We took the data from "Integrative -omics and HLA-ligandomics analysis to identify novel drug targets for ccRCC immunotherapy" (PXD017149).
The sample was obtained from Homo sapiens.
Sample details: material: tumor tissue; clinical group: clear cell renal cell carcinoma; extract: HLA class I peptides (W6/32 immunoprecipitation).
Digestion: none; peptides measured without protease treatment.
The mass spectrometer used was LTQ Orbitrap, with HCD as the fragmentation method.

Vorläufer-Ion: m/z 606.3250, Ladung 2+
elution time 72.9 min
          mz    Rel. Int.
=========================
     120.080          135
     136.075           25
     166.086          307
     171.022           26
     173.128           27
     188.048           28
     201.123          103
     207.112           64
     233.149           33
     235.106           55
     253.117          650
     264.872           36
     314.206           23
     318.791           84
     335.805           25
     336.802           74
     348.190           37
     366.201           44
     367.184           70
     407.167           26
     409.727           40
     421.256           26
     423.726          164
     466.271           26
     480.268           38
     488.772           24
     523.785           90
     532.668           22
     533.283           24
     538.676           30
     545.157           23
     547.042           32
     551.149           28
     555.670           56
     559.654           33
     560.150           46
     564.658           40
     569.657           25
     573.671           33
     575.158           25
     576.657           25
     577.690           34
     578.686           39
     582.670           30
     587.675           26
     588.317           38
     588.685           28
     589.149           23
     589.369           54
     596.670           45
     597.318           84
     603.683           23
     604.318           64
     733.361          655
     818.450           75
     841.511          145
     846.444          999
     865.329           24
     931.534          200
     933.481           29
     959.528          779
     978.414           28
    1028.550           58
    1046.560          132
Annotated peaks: 166.086 y1 +F, 253.117 y2 +S, 366.201 y3 +L, 533.283 b5, 604.318 b6 +A, 733.361 b7 +E, 367.184 b7^2+, 846.444 b8 +L, 423.726 b8^2+, 959.528 b9 +L, 480.268 b9^2+, 1046.560 b10 +S, 523.785 b10^2+, 235.106 y2-H2O, 348.190 y3-H2O, 1028.550 b10-H2O, 818.450 a8, 931.534 a9, 597.318 prec-H2O^2+, 173.128 internal LS-CO, 201.123 internal LS, 314.206 internal LLS, 120.080 F immonium
Putative peptide: GRFTAAELLSF
Probability: 99%
Mods: none; Formula: C56H86N14O16; Calculated mass: 1210.6346 Da; Precursor mass error: +0.7 ppm; Explained intensity: 76%; Bonds covered: 6 of 10; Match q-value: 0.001; Species: Homo sapiens; Neutral mass: 1210.635 Da